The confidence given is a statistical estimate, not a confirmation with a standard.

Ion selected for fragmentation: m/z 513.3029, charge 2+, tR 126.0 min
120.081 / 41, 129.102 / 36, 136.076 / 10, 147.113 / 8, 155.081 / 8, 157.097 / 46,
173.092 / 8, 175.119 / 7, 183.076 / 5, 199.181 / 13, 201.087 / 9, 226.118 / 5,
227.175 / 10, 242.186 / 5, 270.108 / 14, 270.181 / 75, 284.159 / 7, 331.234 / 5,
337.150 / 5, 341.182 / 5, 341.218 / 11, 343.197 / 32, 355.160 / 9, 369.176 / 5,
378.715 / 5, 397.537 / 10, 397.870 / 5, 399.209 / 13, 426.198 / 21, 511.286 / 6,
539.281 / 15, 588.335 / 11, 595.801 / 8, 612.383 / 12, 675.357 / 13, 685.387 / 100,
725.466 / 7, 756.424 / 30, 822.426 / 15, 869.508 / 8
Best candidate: [Carbamyl]-LLAPGAEAIK
Estimated confidence: good
Elemental formula: C46H80N12O14; Calculated monoisotopic mass: 1024.5917 Da; Error: -0.4 ppm; Intensity explained: 69%; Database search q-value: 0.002
Fragment ions:
685.39: y(7)
270.18: b(2)
157.10: b(1)
129.10: a(1)
343.20: y(7)^2
756.42: y(8)
426.20: internal PGAEA
539.28: internal PGAEAI
341.22: b(3)
588.34: y(6)
201.09: internal AE
355.16: internal PGAE
869.51: y(9)
155.08: internal PG
147.11: y(1)
173.09: internal AE-CO
183.08: internal AE-H2O
242.19: a(2)
331.23: y(3)
226.12: internal APG
378.72: y(8)^2

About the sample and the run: The sample: organism: human gut microbiota; material: fecal microbes (stool). The digest was prepared with trypsin. Acquisition: HCD on Orbitrap Fusion.